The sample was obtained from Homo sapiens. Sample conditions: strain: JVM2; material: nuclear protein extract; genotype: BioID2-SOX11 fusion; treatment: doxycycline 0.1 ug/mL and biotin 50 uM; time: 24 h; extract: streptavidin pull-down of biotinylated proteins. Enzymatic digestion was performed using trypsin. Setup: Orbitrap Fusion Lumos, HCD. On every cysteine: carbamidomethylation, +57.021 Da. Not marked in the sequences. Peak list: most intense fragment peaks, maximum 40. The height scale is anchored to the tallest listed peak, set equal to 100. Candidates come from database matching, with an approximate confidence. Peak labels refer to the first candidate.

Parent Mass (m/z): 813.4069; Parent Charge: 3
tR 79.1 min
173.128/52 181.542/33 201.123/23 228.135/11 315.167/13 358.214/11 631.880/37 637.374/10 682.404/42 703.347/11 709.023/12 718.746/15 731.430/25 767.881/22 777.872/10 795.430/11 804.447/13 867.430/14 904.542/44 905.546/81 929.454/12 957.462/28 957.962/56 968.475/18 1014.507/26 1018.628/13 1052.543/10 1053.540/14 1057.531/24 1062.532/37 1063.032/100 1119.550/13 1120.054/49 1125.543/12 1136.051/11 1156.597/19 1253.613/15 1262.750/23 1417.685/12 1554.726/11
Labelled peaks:
y5	637.374
y7 +N[+0.9840]D	867.430
y8 +T	968.475
y11 +GEV	1253.613
y17(2+)	957.462
y19(2+) +PL	1062.532
y20(2+) +N	1119.550
b2 +SI	201.123
b3 +N	315.167
a2	173.128
int LGG	228.135
y17(2+) 13C	957.962
Sequence: SINPLGGFVHYGEVTN[+0.9840]DFVMLK
Conf.: 0.85
Precursor mass error: +0.0 ppm | Cleavages seen: 7 of 21 | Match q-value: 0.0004 | Measured neutral mass: 2437.199 Da | Order taken from the database: S1-I2, P4-L5, G6-Y11, G12-V14, N16-D17, F18-K22